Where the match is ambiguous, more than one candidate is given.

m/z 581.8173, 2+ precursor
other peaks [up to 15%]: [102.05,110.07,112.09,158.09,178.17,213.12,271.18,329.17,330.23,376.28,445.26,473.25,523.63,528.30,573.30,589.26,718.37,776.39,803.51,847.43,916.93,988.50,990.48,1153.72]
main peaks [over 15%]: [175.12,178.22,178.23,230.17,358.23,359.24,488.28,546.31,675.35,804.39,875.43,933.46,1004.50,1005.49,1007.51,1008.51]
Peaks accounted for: 102.05 -> imm. E, 112.09 -> imm. R-NH3, 158.09 -> y1-NH3, 175.12 -> y1, 230.17 -> cleaved tag, 271.18 -> y2-NH3, 330.23 -> a1, 358.23 -> b1, 359.24 -> y3, 445.26 -> b2, 488.28 -> y4, 528.30 -> b3-H2O, 546.31 -> b3, 573.30 -> prec-NH3 2+, 675.35 -> b4, 718.37 -> y6, 776.39 -> a5, 804.39 -> b5, 847.43 -> a6, 875.43 -> b6
Proposed sequence: (tmt)-QSTEEAIR (very strong)
Mods: a TMT 6/10/11-plex tag on the N-terminus; Elemental formula: C45[13C]4H84N13[15N]O18; Calculated mass: 1161.6193 Da; Mass error: +0.7 ppm; Intensity explained: 56%; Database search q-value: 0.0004; Species: Rattus norvegicus; Residues the ladder does not order: none

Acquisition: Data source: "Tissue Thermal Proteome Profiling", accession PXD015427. The sample material stems from Rattus norvegicus. Protein digestion was performed with trypsin. Acquired on Q Exactive with HCD.